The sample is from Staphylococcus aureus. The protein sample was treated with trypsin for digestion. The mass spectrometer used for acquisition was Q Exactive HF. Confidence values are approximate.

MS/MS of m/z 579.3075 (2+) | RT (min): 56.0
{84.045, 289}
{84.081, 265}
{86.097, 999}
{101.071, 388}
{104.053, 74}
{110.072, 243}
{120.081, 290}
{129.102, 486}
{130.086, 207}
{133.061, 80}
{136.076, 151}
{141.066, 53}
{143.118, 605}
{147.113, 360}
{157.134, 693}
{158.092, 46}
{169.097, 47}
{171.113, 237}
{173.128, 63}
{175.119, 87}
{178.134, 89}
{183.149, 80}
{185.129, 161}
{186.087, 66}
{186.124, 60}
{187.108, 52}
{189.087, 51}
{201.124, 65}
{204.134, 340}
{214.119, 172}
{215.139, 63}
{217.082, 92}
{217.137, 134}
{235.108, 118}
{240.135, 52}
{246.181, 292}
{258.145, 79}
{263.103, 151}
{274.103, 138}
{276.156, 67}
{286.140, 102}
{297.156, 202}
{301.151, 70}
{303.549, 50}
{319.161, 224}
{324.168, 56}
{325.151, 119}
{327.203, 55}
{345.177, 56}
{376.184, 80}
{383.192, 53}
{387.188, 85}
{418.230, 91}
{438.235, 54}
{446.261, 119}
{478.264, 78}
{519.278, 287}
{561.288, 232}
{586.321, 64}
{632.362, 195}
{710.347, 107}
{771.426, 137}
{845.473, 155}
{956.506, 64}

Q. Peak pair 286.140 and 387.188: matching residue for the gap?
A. That is a gap of 101.048, so it matches threonine (T) (residue mass 101.048).

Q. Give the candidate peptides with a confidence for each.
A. AVDTPIDGIEK [99%]

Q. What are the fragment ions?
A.
84.05 immonium E-H2O
84.08 immonium K-NH3
86.10 immonium L/I
129.10 y1-H2O
130.09 y1-NH3
143.12 a2
147.11 y1
171.11 b2
258.15 a3
276.16 y2
286.14 b3
383.19 internal PIDG
387.19 b4
446.26 y4
561.29 y5
771.43 y7